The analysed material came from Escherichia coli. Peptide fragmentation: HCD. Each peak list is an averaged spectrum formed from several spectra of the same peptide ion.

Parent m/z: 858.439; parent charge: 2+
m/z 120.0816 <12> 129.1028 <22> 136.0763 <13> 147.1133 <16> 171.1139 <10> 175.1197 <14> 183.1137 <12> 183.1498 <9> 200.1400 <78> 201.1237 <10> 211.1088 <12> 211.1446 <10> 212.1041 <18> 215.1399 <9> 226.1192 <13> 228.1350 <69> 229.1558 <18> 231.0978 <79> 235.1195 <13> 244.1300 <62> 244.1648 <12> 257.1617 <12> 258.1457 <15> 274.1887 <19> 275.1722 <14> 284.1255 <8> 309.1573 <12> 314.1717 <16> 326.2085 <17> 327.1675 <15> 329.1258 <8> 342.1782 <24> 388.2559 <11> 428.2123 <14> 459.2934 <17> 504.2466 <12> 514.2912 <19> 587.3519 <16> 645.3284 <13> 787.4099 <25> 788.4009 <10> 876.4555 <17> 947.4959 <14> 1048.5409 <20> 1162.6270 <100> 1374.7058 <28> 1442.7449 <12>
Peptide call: NINPTQTAAW(diox)QALQK - 0.99
Molecular formula: C74H118N22O25
Cleavages seen: 10 of 14
Species: Escherichia coli
Assignments: 129.1028: y1-H2O, 147.1133: y1, 200.1400: a2, 211.1088: b2-NH3, 226.1192: int TAA-H2O, 228.1350: b2, 244.1300: int TAA, 257.1617: y2-H2O, 258.1457: y2-NH3, 275.1722: y2, 309.1573: int PTQ-H2O, 327.1675: int PTQ, 342.1782: b3, 388.2559: y3, 428.2123: int PTQT, 459.2934: y4, 587.3519: y5, 788.4009: y6-NH3, 876.4555: y7, 947.4959: y8, 1048.5409: y9, 1374.7058: y12